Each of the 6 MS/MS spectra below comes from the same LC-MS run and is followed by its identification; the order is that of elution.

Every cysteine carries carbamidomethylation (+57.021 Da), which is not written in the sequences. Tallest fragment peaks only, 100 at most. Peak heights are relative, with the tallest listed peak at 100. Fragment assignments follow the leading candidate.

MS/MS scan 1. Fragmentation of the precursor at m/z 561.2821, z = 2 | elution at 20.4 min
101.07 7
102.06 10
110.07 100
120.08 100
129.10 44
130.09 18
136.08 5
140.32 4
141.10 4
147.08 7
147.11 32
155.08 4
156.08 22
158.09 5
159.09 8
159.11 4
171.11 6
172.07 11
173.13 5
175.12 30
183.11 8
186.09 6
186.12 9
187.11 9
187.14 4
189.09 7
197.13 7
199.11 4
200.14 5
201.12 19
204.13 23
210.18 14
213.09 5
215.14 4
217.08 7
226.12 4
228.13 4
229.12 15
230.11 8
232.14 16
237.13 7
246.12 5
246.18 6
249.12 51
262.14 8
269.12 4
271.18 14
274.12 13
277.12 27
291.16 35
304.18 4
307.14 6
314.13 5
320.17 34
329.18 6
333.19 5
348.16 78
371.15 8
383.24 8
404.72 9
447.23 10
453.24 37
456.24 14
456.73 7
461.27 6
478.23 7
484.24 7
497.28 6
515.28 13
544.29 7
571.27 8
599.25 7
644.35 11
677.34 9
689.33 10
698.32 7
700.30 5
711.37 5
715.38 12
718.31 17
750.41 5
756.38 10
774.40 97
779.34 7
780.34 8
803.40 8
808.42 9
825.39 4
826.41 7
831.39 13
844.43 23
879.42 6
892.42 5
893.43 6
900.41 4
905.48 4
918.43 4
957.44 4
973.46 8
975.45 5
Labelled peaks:
- imm(Q), 101.07
- imm(H), 110.07
- y1-H2O, 129.10
- y1-NH3, 130.09
- y1, 147.11
- a2, 183.11
- y2-H2O, 186.12
- y2-NH3, 187.11
- y2, 204.13
- y3, 291.16
- PDT internal, 314.13
- a3, 320.17
- b3, 348.16
- PDTG internal, 371.15
- y9-H2O^2, 447.23
- y5, 461.27
- PDTGI internal, 484.24
- PDTGIS internal, 571.27
- y7, 677.34
- b7-H2O, 700.30
- b7, 718.31
- y8-H2O, 756.38
- y8, 774.40
- a8, 803.40
- b8, 831.39
- b9-H2O, 900.41
- b9, 918.43
- b10-H2O, 957.44
- b10, 975.45
Candidate: (pyro)-QVHPDTGISGK
How sure: 99%
Order not fixed by the main ion series: Q1-H3, D5-T6

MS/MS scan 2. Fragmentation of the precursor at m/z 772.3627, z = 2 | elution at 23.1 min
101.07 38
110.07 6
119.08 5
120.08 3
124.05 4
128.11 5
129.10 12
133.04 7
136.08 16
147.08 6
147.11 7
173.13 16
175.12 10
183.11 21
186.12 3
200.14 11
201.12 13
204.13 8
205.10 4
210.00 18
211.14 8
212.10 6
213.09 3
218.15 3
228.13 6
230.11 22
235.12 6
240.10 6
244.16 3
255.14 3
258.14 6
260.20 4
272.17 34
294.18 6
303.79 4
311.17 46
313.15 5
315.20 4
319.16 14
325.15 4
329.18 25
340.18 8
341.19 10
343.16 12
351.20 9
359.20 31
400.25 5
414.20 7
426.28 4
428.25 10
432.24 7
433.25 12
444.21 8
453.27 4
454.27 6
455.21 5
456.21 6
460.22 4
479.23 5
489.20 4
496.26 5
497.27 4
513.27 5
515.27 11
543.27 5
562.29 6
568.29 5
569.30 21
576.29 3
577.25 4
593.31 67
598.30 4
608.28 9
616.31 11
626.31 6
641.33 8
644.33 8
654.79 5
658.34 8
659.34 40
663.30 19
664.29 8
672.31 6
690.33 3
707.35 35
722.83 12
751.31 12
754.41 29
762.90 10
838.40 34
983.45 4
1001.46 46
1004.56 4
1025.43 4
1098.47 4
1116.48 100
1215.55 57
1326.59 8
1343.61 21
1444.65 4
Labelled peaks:
- imm(Q), 101.07
- imm(H), 110.07
- imm(Y), 136.08
- a2, 173.13
- y1, 175.12
- b2-H2O, 183.11
- QV-CO internal, 200.14
- b2, 201.12
- NP internal, 212.10
- QV internal, 228.13
- TQ internal, 230.11
- PH internal, 235.12
- y2-NH3, 255.14
- y2, 272.17
- b3-H2O, 311.17
- b3, 329.18
- y3-H2O, 341.19
- QVD internal, 343.16
- y3, 359.20
- a4, 400.25
- b4, 428.25
- TQVD internal, 444.21
- y4-NH3, 479.23
- y4, 496.26
- b5, 543.27
- y5-NH3, 576.29
- y5, 593.31
- y10^2, 608.28
- y11-H2O^2, 663.30
- y11^2, 672.31
- y6-NH3, 690.33
- y6, 707.35
- y12^2, 722.83
- y7, 838.40
- y8-H2O, 983.45
- y8, 1001.46
- y9-H2O, 1098.47
- y9, 1116.48
- y10, 1215.55
- y11-NH3, 1326.59
- y11, 1343.61
- y12, 1444.65
Candidate: VTQVDYMNPHSPR
How sure: 90%
Order not fixed by the main ion series: none

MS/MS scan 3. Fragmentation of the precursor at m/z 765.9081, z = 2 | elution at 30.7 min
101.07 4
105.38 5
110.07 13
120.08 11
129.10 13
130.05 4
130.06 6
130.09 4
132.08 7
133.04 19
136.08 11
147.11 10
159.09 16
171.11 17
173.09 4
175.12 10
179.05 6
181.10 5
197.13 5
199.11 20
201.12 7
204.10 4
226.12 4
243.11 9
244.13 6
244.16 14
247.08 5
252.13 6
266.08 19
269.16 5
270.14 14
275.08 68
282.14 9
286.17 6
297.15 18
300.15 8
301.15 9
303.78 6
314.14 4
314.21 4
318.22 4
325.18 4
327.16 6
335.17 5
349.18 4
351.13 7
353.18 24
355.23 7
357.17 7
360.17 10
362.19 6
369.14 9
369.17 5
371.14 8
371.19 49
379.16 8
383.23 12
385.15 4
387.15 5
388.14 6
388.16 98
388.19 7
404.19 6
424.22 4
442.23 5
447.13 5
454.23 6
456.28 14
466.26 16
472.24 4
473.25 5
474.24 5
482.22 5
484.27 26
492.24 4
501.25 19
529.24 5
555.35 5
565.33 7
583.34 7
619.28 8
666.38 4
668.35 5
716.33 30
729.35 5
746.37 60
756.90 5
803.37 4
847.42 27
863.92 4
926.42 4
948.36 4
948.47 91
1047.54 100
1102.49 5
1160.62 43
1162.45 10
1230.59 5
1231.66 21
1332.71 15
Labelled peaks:
- a2, 171.11
- TA internal, 173.09
- y1, 175.12
- b2-H2O, 181.10
- b2, 199.11
- VT internal, 201.12
- PTA-H2O internal, 252.13
- PTA internal, 270.14
- b3-H2O, 282.14
- TAI internal, 286.17
- b3, 300.15
- SNV internal, 301.15
- IVT internal, 314.21
- y3, 349.18
- b4-H2O, 353.18
- b4, 371.19
- PTAI internal, 383.23
- y8^2, 424.22
- a5, 456.28
- b5-H2O, 466.26
- b5, 484.27
- a6, 555.35
- b6-H2O, 565.33
- b6, 583.34
- b7-H2O, 666.38
- y7-NH3, 729.35
- y7, 746.37
- parent-H2O^2, 756.90
- y8, 847.42
- y9, 948.47
- y10, 1047.54
- y11, 1160.62
- y12, 1231.66
- y13, 1332.71
Candidate: TPTAIVTTPSNVSSR
How sure: 99%
Order not fixed by the main ion series: T1-P2, P9-V12

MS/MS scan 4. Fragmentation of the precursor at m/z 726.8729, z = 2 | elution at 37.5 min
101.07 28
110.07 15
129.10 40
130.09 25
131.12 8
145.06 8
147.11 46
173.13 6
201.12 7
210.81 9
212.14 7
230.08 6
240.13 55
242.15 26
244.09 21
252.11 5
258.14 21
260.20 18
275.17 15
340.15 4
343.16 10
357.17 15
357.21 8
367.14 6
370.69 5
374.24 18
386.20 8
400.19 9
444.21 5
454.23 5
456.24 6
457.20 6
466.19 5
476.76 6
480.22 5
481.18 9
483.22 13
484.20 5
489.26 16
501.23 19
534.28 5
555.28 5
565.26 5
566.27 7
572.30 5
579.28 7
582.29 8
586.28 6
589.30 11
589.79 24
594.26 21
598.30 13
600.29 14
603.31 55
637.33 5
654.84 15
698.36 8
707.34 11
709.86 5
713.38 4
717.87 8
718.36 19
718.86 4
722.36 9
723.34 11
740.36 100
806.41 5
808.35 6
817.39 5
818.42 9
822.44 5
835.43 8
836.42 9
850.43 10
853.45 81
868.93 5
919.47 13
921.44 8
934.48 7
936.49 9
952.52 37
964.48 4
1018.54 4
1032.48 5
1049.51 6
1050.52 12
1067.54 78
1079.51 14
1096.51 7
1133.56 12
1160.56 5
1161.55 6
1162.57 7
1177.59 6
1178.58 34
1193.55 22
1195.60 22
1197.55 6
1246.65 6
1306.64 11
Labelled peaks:
- imm(Q), 101.07
- imm(H), 110.07
- y1-H2O, 129.10
- y1-NH3, 130.09
- b2, 145.06
- y1, 147.11
- SL-CO internal, 173.13
- SL internal, 201.12
- ND internal, 230.08
- b3-H2O, 240.13
- LQ internal, 242.15
- QD internal, 244.09
- HN internal, 252.11
- b3, 258.14
- y2, 260.20
- QDV internal, 343.16
- LQD internal, 357.17
- y3-NH3, 357.21
- HND internal, 367.14
- y6^2, 370.69
- y3, 374.24
- b4, 386.20
- SLQD internal, 444.21
- LQDV internal, 456.24
- NDNL internal, 457.20
- y8^2, 476.76
- LHND internal, 480.22
- HNDN internal, 481.18
- b5-H2O, 483.22
- b5-NH3, 484.20
- y4, 489.26
- b5, 501.23
- y9^2, 534.28
- a6, 572.30
- b6-H2O, 582.29
- y5-NH3, 586.28
- y10-H2O^2, 589.30
- y10-NH3^2, 589.79
- y10^2, 598.30
- b6, 600.29
- y5, 603.31
- y11^2, 654.84
- y12^2, 698.36
- b7, 713.38
- parent-H2O^2, 717.87
- parent-NH3^2, 718.36
- y6-H2O, 722.36
- y6-NH3, 723.34
- y6, 740.36
- a8, 822.44
- y7-NH3, 836.42
- b8, 850.43
- y7, 853.45
- a9, 936.49
- y8, 952.52
- b9, 964.48
- y9-NH3, 1050.52
- y9, 1067.54
- b10, 1079.51
- y10-H2O, 1177.59
- y10-NH3, 1178.58
- b11, 1193.55
- y10, 1195.60
- b12, 1306.64
Candidate: GSLQDVLHNDNLK
How sure: 99%
Order not fixed by the main ion series: none

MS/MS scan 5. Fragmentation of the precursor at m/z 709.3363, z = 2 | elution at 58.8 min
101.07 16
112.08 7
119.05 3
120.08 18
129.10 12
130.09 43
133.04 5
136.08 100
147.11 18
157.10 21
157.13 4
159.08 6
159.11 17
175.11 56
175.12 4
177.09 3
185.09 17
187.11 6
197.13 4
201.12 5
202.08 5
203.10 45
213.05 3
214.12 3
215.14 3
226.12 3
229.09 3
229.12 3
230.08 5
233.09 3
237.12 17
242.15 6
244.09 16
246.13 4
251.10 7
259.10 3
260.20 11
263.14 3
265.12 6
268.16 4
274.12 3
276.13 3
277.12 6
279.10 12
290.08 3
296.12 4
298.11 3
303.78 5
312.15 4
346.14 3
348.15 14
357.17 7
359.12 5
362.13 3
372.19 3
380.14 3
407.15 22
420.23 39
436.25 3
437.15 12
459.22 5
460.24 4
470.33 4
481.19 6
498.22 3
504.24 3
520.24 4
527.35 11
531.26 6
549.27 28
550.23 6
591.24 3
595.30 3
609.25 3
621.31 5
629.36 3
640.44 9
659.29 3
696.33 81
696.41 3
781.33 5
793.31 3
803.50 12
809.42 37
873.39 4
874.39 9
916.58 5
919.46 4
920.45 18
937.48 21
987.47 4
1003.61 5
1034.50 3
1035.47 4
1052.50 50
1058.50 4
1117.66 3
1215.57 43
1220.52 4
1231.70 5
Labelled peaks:
- imm(Q), 101.07
- imm(F), 120.08
- y1-H2O, 129.10
- y1-NH3, 130.09
- imm(C(cam)), 133.04
- imm(Y), 136.08
- y1, 147.11
- a2, 175.11
- b2-H2O, 185.09
- b2, 203.10
- TY-CO internal, 237.12
- QI internal, 242.15
- DQ internal, 244.09
- CL-CO internal, 246.13
- YD-CO internal, 251.10
- y2, 260.20
- TY internal, 265.12
- CL internal, 274.12
- FE internal, 277.12
- YD internal, 279.10
- EC internal, 290.08
- b3-H2O, 348.15
- DQI internal, 357.17
- TYD-H2O internal, 362.13
- TYD internal, 380.14
- YDQ internal, 407.15
- y3, 420.23
- FEC internal, 437.15
- y7-H2O^2, 460.24
- b4, 481.19
- DQIF internal, 504.24
- YDQI internal, 520.24
- y4-H2O, 531.26
- y4, 549.27
- IFEC internal, 550.23
- b5-H2O, 591.24
- b5, 609.25
- y5, 696.33
- y6, 809.42
- y7-H2O, 919.46
- y7-NH3, 920.45
- y7, 937.48
- y8-H2O, 1034.50
- y8-NH3, 1035.47
- y8, 1052.50
- y9, 1215.57
Candidate: TTYDQIFECLK
How sure: 99%
Order not fixed by the main ion series: none

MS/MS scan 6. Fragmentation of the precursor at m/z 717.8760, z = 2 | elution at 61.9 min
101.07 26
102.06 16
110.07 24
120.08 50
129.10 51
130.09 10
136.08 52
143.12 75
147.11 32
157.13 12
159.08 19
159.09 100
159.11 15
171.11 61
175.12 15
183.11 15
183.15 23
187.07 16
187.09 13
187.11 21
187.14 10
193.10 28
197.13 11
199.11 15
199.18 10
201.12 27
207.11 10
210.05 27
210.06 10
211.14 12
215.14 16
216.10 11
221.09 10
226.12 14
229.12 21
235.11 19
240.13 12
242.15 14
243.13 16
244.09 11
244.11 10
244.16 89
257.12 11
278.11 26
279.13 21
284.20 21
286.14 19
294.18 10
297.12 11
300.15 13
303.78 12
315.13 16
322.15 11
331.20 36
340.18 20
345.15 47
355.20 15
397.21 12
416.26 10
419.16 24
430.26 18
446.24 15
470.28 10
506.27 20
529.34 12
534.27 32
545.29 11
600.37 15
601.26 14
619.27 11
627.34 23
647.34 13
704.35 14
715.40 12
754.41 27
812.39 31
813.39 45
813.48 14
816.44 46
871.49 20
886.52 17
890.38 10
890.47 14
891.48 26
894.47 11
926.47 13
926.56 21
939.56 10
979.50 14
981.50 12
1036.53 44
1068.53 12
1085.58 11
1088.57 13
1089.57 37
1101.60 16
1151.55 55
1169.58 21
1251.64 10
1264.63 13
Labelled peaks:
- y1-H2O, 129.10
- y1-NH3, 130.09
- imm(Y), 136.08
- a2, 143.12
- y1, 147.11
- b2, 171.11
- y2, 244.16
- b3, 284.20
- LDG internal, 286.14
- y4, 430.26
- y6, 600.37
- y7, 715.40
- y8, 816.44
- y9, 979.50
- y10, 1036.53
- y11, 1151.55
- y12, 1264.63
Candidate: GLLDGYTDGLSVPK
How sure: 98%
Order not fixed by the main ion series: G1-L2, G9-L10, S11-V12

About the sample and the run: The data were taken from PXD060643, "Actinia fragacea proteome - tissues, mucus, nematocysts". The origin of the sample is Actinia fragacea. Recorded for this sample: extract: SDT buffer protein extract, trypsin digest. The proteins underwent trypsin digestion. Instrument = Q Exactive HF; fragmentation = HCD.